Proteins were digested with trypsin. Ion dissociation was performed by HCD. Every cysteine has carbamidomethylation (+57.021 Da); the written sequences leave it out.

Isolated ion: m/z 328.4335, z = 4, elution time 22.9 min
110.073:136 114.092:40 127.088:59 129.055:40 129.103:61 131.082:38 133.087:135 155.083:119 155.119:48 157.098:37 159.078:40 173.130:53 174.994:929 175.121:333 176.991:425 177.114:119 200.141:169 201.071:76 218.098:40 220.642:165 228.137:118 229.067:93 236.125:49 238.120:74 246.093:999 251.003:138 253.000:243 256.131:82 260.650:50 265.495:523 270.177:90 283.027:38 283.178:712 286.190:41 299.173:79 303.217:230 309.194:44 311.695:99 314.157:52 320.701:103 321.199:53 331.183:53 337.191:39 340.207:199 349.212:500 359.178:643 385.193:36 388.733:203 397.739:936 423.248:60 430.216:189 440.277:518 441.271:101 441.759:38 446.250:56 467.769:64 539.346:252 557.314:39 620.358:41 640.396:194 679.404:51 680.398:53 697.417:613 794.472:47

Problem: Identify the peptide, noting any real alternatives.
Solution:
  MNIASPGTVHKR | very high, 99%

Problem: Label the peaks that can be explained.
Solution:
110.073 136 immonium H
114.092 40 n/a
127.088 59 int. PG-CO
129.055 40 n/a
129.103 61 n/a
131.082 38 int. AS-CO
133.087 135 n/a
155.083 119 int. PG
155.119 48 n/a
157.098 37 n/a
159.078 40 int. AS
173.130 53 n/a
174.994 929 n/a
175.121 333 y1
176.991 425 n/a
177.114 119 n/a
200.141 169 int. NI-CO
201.071 76 n/a
218.098 40 a2
220.642 165 y3²⁺
228.137 118 int. NI
229.067 93 b2-NH3
236.125 49 n/a
238.120 74 int. ASP-H2O
246.093 999 b2
251.003 138 n/a
253.000 243 n/a
256.131 82 int. ASP
260.650 50 n/a
265.495 523 y7³⁺
270.177 90 y4²⁺
283.027 38 n/a
283.178 712 n/a
286.190 41 y2-NH3
299.173 79 int. NIA
303.217 230 y2
309.194 44 n/a
311.695 99 y5-H2O²⁺
314.157 52 n/a
320.701 103 y5²⁺
321.199 53 n/a
331.183 53 a3
337.191 39 n/a
340.207 199 y6-H2O²⁺
349.212 500 y6²⁺
359.178 643 b3
385.193 36 n/a
388.733 203 y7-H2O²⁺
397.739 936 y7²⁺
423.248 60 y3-NH3
430.216 189 b4
440.277 518 y3
441.271 101 n/a
441.759 38 n/a
446.250 56 n/a
467.769 64 y9-H2O²⁺
539.346 252 y4
557.314 39 n/a
620.358 41 int. PGTVHK
640.396 194 y5
679.404 51 y6-H2O
680.398 53 n/a
697.417 613 y6
794.472 47 y7

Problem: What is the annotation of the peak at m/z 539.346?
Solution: The peak at m/z 539.346 belongs to y4, i.e. the last 4 residues (VHKR), charge 1+.